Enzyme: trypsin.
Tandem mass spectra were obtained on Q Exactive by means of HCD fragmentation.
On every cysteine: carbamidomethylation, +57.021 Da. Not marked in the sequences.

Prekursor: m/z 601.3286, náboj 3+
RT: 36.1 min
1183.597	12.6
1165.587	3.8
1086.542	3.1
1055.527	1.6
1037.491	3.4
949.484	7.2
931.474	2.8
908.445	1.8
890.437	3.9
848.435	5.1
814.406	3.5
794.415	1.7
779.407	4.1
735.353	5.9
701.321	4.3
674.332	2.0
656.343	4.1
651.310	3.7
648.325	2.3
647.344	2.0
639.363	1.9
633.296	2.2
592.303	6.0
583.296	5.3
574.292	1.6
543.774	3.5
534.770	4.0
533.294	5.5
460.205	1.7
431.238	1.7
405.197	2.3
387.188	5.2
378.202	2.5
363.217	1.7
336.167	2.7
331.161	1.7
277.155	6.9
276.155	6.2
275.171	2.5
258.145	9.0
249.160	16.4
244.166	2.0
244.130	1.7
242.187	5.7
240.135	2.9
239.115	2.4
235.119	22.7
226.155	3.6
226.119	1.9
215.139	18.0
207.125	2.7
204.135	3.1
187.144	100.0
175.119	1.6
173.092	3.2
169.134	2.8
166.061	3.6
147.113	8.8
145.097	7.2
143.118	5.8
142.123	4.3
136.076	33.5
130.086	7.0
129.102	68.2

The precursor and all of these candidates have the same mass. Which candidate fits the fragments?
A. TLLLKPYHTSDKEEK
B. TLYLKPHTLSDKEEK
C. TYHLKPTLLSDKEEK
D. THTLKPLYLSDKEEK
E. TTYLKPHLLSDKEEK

TLYLKPHTLSDKEEK, choice B. b and y ion matches: 8 for A, 16 for B, 7 for C, 8 for D and 7 for E.

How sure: 0.99
Peak annotations:
mz,ion
147.11,y1 +K
276.16,y2 +E
405.20,y3 +E
533.29,y4 +K
648.33,y5 +D
735.35,y6 +S
848.44,y7 +L
949.48,y8 +T
1086.54,y9 +H
543.77,y9++
1183.60,y10 +P
592.30,y10++
656.34,y11++ +K
794.42,y13++ +YL
215.14,b2 +TL
378.20,b3 +Y
129.10,y1-H2O
130.09,y1-NH3
258.15,y2-H2O
387.19,y3-H2O
931.47,y8-H2O
534.77,y9-H2O++
1165.59,y10-H2O
583.30,y10-H2O++
647.34,y11-H2O++
187.14,a2
207.13,internal PH-CO
226.16,internal KP
235.12,internal PH
239.12,internal HT
242.19,internal LK
244.13,internal DK
249.16,internal LY-CO
277.16,internal LY
331.16,internal SDK
336.17,internal PHT
363.22,internal KPH
460.21,internal SDKE
651.31,internal PHTLSD
136.08,immonium Y